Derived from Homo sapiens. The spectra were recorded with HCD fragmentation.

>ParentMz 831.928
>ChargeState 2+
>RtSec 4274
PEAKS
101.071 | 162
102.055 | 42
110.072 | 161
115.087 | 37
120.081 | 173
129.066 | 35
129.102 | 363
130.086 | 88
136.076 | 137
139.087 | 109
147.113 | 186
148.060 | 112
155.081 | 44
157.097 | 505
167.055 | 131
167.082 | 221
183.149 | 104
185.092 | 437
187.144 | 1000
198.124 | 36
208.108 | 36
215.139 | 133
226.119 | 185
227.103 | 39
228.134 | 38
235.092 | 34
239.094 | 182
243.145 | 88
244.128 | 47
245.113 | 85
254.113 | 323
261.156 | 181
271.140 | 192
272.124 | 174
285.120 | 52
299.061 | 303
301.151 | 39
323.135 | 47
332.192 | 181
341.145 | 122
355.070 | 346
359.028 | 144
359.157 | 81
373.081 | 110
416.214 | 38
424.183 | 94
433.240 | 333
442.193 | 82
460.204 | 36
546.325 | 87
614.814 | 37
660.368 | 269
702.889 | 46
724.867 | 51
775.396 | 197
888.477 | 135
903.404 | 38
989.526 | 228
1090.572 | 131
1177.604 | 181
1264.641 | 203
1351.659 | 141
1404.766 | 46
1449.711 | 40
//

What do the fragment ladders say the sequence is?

The precursor ion (m/z 831.928, charge 2+) has a neutral mass of 1661.841 Da.

Reading from the C-terminal end, the y series starts at water plus a proton (19.018):
y1 147.113: +128.095 = K
y2 261.156: +114.043 = N
y3 332.192: +71.036 = A
y4 433.240: +101.048 = T
y5 546.325: +113.085 = L/I
y6 660.368: +114.043 = N
y? 989.526: +329.158 = a gap, left open
y? 1090.572: +101.046 = T
y? 1177.604: +87.032 = S
y? 1264.641: +87.037 = S
y? 1351.659: +87.018 = S
Gap between the last y ion and the whole peptide (MH+): 311.19 = a gap, left open

Sequence with mass gaps: [gap 311.19]SSST[gap 329.158]NLTANK. Read L as L or I.

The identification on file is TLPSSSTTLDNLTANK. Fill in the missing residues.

TLP accounts for the 311.19 gap (calc. 311.185).
TLD accounts for the 329.158 gap (calc. 329.159).
Total: 1661.847 Da calculated, 1661.841 Da from the precursor.

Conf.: 0.99
Fragment matches: 129.102: y1-H2O | 130.086: y1-NH3 | 147.113: y1 | 187.144: a2 | 215.139: b2 | 243.145: y2-H2O | 244.128: y2-NH3 | 254.113: internal-PSS-H2O | 261.156: y2 | 272.124: internal-PSS | 332.192: y3 | 359.157: internal-PSSS | 416.214: y4-NH3 | 433.240: y4 | 460.204: internal-PSSST | 546.325: y5 | 660.368: y6 | 724.867: y14++ | 989.526: y9 | 1090.572: y10 | 1177.604: y11 | 1264.641: y12 | 1351.659: y13